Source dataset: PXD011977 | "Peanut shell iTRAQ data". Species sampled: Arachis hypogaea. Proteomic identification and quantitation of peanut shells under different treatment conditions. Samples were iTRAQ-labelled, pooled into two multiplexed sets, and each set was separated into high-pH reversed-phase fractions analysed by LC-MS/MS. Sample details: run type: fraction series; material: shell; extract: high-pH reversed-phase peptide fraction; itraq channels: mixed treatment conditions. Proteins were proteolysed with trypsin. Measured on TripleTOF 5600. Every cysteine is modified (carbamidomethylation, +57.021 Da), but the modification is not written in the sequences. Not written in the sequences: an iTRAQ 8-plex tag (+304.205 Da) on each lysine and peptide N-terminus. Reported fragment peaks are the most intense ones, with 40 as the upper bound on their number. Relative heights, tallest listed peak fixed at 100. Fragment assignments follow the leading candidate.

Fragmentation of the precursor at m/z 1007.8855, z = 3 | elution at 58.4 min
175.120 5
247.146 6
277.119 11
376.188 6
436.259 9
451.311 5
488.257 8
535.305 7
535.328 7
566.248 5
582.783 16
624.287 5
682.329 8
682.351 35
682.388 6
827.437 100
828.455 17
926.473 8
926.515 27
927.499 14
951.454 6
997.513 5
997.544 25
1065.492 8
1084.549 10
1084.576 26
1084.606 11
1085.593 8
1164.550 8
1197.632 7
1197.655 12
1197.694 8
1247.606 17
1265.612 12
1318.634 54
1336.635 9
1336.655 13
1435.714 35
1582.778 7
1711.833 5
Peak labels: 175.12 [y1]; 488.26 [y4]; 827.44 [y7]; 926.52 [y8]; 997.54 [y9]; 1084.58 [y10]; 1197.66 [y11]; 436.26 [b1]; 535.33 [b2]; 682.35 [b3]; 951.45 [b6]; 1065.49 [b7]; 1164.55 [b8]; 1265.61 [b9]; 1336.66 [b10]; 1435.71 [b11]; 1582.78 [b12]; 1711.83 [b13]; 1247.61 [b9-H2O]; 1318.63 [b10-H2O]; 247.15 [int(VF)]; 277.12 [int(FE)]; 376.19 [int(VFE)]
Proposed peptide: MVM(ox)PGDNVTAVFELISAVPLEQGQR
Conf.: confident, 98%
Runners-up: none close
Modified residues: oxidation on M3
Chemical formula: C125[13C]7H217N34[15N]O41S2
Monoisotopic mass: 3020.5618 Da
Error: +24.1 ppm
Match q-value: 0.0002
Residues whose order the peaks leave open: P4-D6, P19-E21, Q22-Q24